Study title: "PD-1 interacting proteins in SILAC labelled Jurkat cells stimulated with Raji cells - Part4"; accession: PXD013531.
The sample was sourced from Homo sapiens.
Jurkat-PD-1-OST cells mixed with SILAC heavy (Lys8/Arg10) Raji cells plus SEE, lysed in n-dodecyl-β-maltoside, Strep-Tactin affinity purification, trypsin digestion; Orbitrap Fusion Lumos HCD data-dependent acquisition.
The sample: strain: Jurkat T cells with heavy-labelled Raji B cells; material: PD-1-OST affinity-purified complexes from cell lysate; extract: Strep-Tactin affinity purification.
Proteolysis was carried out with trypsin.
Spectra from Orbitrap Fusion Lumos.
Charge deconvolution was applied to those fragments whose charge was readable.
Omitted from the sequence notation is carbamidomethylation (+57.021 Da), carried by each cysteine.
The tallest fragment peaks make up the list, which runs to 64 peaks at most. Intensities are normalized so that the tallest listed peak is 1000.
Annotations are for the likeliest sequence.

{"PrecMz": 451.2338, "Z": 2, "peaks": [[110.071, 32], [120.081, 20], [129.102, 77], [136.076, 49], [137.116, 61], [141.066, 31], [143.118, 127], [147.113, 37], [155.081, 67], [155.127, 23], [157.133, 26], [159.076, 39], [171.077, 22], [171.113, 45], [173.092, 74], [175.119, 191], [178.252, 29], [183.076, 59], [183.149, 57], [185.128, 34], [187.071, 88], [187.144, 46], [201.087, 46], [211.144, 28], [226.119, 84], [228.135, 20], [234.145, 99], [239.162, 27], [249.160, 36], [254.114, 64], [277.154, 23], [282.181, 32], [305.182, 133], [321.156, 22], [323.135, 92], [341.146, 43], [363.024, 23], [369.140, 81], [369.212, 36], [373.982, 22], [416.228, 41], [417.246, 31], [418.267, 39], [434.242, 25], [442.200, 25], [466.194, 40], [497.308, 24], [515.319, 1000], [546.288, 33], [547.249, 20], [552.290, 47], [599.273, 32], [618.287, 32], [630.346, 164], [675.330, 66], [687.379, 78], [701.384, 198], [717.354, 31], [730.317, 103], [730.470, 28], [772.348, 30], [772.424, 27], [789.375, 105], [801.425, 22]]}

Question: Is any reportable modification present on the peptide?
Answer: Modifications to report: none.

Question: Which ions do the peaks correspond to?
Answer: {"y(1)-H2O": 129.102, "int(AS-H2O)": 141.066, "y(1)": 147.113, "int(LA-CO)": 157.133, "int(AS)": 159.076, "a(2)": 173.092, "b(2)-H2O": 183.076, "int(PL-CO)": 183.149, "int(LA)": 185.128, "int(AD)": 187.071, "b(2)": 201.087, "int(PL)": 211.144, "y(2)": 234.145, "y(5)-H2O^2": 249.160, "b(3)-H2O": 254.114, "int(PLA)": 282.181, "y(3)": 305.182, "b(4)-H2O": 369.140, "int(PLAS)": 369.212, "y(4)": 418.267, "b(5)-H2O": 466.194, "y(5)-H2O": 497.308, "y(5)": 515.319, "y(6)": 630.346, "y(7)": 701.384, "y(8)": 772.424}

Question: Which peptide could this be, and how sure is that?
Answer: EAADPLASK
Chance of being right: 0.99

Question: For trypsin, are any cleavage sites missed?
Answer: Zero missed sites.

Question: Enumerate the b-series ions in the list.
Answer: b2.

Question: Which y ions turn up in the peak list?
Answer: y1, y2, y3, y4, y5, y6, y7 and y8.

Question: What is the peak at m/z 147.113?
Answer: m/z 147.113 = y(1); the last residue (K), charge 1+.